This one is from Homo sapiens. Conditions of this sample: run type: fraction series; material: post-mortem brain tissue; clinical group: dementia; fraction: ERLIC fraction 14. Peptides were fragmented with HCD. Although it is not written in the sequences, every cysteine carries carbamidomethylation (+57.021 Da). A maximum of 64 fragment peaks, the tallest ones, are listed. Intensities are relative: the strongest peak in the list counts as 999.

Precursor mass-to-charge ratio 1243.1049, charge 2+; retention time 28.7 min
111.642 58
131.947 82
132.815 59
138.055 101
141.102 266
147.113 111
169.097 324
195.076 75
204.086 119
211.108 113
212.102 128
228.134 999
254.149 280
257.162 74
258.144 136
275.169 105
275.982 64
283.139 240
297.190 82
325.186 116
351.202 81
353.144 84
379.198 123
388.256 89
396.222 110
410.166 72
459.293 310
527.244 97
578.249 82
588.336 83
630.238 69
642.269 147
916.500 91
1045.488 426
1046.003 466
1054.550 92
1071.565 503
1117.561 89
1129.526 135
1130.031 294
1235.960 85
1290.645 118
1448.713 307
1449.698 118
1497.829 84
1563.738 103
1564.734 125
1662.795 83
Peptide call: LNPAPDGSAVN[+0.9840]GTSSAETNLEALQK
Assignment confidence: almost certain, 99%
Formula: C103H169N29O42 | Error: -1.1 ppm | Intensity explained: 65% | Bonds covered: 13 of 24 | Source protein: Dual specificity mitogen-activated protein kinase kinase 1 (MAP2K1, Q02750) | Location: 11-35 | Organism: Homo sapiens | Observed mass: 2484.195 Da | Stretches of unproven order: L1-N2, P5-A9, G12-T13, S14-E17, T18-L20
Peak assignments: 141.102 (int(PA-CO)), 147.113 (y1+), 169.097 (int(PA)), 211.108 (b2-NH3+), 212.102 (int(NP)), 228.134 (b2+), 257.162 (y2-H2O+), 258.144 (y2-NH3+), 275.169 (y2+), 283.139 (int(NPA)), 297.190 (a3+), 325.186 (b3+), 379.198 (b4-NH3+), 388.256 (y3+), 396.222 (b4+), 459.293 (y4+), 527.244 (int(PDGSAV)), 588.336 (y5+), 916.500 (y8+), 1045.488 (y21++), 1129.526 (y23++), 1130.031 (y23++ isotope), 1290.645 (y12+), 1448.713 (y14+), 1563.738 (y15+), 1564.734 (y15+ isotope), 1662.795 (y16+)